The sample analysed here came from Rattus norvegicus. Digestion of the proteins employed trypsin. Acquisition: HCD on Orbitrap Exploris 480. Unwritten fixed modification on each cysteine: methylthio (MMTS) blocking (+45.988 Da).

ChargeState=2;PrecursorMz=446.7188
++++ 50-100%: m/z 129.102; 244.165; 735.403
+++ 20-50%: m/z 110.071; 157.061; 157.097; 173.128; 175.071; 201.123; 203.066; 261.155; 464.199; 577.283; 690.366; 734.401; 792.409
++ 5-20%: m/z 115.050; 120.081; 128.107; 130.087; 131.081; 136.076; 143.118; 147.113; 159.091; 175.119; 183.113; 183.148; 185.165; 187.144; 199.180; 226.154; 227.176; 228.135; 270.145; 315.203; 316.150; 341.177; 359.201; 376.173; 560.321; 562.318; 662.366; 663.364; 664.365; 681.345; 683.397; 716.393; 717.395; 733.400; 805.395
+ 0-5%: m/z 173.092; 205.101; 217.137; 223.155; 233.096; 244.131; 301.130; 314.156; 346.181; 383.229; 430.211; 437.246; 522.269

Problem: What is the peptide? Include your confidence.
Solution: {"SDLICAPK": "secure"}

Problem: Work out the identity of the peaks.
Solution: 147.113 = y1, 244.165 = y2, 315.203 = y3, 464.199 = y4, 577.283 = y5, 690.366 = y6, 805.395 = y7, 203.066 = b2, 316.150 = b3, 129.102 = y1-H2O, 130.087 = y1-NH3, 226.154 = y2-H2O, 175.071 = a2, 376.173 = internal LIC

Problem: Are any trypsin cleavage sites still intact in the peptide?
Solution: No.

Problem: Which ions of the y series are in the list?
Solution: y1, y2, y3, y4, y5, y6 and y7.

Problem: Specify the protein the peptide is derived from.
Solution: Coronin (Coro1c, A6J220), residues 420 to 427.